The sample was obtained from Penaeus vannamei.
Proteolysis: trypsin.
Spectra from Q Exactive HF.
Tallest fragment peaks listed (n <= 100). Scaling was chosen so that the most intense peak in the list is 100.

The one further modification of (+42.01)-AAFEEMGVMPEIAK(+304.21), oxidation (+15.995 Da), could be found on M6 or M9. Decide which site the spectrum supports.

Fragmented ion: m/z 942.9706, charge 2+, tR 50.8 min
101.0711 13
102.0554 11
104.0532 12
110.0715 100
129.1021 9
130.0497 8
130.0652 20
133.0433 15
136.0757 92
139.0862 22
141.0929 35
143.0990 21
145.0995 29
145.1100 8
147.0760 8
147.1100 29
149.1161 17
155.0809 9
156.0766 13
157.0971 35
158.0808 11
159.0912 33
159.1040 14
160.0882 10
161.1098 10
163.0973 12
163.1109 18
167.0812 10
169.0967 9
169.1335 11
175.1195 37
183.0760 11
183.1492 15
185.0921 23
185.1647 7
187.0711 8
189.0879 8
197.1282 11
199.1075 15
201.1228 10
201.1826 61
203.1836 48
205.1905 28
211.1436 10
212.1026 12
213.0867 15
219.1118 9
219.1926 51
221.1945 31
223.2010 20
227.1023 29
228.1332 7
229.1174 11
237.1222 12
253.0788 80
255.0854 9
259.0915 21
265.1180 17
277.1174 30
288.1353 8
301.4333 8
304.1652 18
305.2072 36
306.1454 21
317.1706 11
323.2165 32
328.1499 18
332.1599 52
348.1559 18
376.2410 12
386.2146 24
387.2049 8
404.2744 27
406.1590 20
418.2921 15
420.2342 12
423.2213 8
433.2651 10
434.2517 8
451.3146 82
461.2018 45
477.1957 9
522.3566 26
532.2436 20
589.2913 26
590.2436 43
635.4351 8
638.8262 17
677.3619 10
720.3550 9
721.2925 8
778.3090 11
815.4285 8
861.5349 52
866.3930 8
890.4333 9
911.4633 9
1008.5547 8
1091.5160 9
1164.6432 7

Modification site M9, peptide (+42.01)-AAFEEMGVM(+15.99)PEIAK(+304.21). Evidence: b6 at 721.2925, b7 at 778.3090 and y6 at 1008.5547. Fits M9. Does not fit M6.

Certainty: 0.99
Peak annotations: 102.0554 (Imm-E), 104.0532 (Imm-M), 157.0971 (a2), 167.0812 (b2-H2O), 185.0921 (b2), 288.1353 (internal-MGV), 304.1652 (a3), 332.1599 (b3), 348.1559 (internal-AFE), 406.1590 (internal-FEE), 451.3146 (y1), 461.2018 (b4), 477.1957 (internal-AFEE), 522.3566 (y2), 590.2436 (b5), 635.4351 (y3), 721.2925 (b6), 778.3090 (b7), 861.5349 (y5), 1008.5547 (y6), 1164.6432 (y8)